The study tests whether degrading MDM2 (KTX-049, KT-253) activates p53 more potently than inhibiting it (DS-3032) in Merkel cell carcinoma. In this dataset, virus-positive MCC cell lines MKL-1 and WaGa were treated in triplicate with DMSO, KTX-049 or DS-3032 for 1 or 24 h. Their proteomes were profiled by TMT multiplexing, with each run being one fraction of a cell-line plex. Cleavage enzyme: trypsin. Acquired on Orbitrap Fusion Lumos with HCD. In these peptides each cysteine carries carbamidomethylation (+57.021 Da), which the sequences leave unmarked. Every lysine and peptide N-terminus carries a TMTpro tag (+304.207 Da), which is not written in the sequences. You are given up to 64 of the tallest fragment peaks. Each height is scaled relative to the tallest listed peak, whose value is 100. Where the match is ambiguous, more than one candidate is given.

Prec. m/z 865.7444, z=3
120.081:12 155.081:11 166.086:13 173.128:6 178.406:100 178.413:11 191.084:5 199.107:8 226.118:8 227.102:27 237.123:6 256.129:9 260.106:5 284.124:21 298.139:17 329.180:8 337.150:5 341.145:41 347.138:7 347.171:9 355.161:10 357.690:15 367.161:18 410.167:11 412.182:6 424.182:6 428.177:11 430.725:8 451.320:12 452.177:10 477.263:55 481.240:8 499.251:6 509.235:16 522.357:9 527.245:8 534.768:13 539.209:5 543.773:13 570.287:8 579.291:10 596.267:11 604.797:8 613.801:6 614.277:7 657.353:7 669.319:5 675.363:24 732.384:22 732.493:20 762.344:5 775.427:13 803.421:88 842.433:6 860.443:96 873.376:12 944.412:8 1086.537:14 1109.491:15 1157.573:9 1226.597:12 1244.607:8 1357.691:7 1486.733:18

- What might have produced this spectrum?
  GDPTGAGPEASLEPGADSVSMQAF, probability 99%

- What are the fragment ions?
  * 166.086 = y1
* 237.123 = y2
* 1109.491 = y11
* 477.263 = b2
* 675.363 = b4
* 732.384 = b5
* 803.421 = b6
* 860.443 = b7
* 1086.537 = b9
* 1157.573 = b10
* 1244.607 = b11
* 1357.691 = b12
* 1486.733 = b13
* 347.171 = y3-H2O
* 657.353 = b4-H2O
* 842.433 = b7-H2O
* 1226.597 = b11-H2O
* 775.427 = a6
* 155.081 = internal GP
* 199.107 = internal PT
* 226.118 = internal AGP
* 227.102 = internal PE
* 256.129 = internal PTG
* 260.106 = internal MQ
* 284.124 = internal GPE
* 298.139 = internal PEA
* 341.145 = internal PGAD
* 347.138 = internal SMQ
* 355.161 = internal AGPE
* 428.177 = internal PGADS
* 481.240 = internal PTGAGP
* 527.245 = internal PGADSV
* 120.081 = F immonium

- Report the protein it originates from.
  RNA-binding protein 10 (RBM10, P98175), residues 473 to 496.

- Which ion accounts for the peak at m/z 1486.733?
  Assignment for m/z 1486.733: b13, i.e. the first 13 residues (GDPTGAGPEASLE), charge 1+.

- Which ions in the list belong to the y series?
  y1, y2 and y11.